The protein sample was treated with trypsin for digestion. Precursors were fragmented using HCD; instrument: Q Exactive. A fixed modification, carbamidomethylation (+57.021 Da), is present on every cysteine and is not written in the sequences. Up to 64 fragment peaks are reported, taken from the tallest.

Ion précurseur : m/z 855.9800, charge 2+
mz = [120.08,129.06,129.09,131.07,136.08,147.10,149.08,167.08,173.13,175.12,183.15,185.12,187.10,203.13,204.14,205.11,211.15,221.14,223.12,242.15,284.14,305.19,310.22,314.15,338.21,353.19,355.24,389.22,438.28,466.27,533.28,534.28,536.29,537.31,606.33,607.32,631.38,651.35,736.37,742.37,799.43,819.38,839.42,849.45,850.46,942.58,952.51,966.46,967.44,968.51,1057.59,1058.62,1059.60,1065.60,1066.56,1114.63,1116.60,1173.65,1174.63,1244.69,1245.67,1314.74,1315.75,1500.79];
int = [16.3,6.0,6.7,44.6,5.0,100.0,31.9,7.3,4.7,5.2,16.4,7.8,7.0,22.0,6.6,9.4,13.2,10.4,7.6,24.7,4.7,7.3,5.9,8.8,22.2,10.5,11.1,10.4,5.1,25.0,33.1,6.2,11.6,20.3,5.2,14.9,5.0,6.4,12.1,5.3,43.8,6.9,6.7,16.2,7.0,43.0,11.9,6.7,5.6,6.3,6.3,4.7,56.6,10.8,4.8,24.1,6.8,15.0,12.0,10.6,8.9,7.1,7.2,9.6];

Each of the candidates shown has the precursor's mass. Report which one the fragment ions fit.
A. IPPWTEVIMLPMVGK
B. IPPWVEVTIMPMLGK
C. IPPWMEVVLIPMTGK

(C)
Totals of matched b and y ions: 5 for A, 4 for B and 7 for C.

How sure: 0.99
Marked peaks:
183.15 → a2
204.14 → y2
211.15 → b2
305.19 → y3
533.28 → y5
799.43 → y14++
952.51 → b8
1065.60 → b9